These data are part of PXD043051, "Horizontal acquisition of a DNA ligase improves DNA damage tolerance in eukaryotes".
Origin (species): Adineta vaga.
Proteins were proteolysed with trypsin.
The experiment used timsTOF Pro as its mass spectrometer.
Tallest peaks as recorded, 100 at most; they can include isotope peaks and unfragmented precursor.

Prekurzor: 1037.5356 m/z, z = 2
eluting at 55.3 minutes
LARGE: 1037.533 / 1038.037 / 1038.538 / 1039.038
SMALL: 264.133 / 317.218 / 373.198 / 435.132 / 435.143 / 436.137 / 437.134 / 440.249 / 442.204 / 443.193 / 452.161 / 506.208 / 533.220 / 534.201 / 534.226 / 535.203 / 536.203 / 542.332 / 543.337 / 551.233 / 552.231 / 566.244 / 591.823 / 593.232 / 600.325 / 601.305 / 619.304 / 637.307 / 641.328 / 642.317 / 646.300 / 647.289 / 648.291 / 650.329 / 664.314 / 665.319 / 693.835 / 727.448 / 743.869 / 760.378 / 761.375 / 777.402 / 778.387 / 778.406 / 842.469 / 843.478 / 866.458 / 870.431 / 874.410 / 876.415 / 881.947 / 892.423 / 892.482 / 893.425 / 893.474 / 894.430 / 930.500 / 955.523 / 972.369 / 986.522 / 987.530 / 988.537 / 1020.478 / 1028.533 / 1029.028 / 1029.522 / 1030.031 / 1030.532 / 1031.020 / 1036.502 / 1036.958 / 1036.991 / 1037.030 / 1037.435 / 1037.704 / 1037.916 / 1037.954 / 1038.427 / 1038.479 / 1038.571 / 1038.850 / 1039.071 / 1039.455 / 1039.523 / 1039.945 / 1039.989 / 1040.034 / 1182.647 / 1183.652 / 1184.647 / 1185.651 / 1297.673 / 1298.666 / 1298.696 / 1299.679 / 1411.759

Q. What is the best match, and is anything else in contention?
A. QYC(+57.02)VILDPVGSDGKPQLGK, firm, 99%

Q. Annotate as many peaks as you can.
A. a2 264.133, y3 317.218, b3-NH3 435.132, b3-NH3 M+1 436.137, b3 452.161, b4-H2O 533.220, b4-NH3 534.201, b4-H2O M+1 534.226, b4-NH3 M+1 535.203, b4-NH3 M+2 536.203, y5 542.332, y5 M+1 543.337, b4 551.233, y12++ 591.823, b5-H2O 646.300, b5-NH3 647.289, b5-NH3 M+1 648.291, b5 664.314, b5 M+1 665.319, y7 727.448, b6-NH3 760.378, b6-NH3 M+1 761.375, b6 777.402, b6 M+1 778.406, y8 842.469, y8 M+1 843.478, b16-H2O++ 870.431, b7-H2O 874.410, b7 892.423, b7 M+1 893.425, b7 M+2 894.430, y10 986.522, y10 M+1 987.530, y10 M+2 988.537, precursor-H2O++ 1028.533, precursor-NH3++ 1029.028, precursor-NH3++ M+1 1029.522, precursor-NH3++ M+2 1030.031, precursor-NH3++ M+3 1030.532, precursor++ 1037.533, y12 1182.647, y12 M+1 1183.652, y12 M+2 1184.647, y12 M+3 1185.651, y13 1297.673, y13 M+1 1298.666, y13 M+2 1299.679

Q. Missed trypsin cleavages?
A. Missed cleavages: none.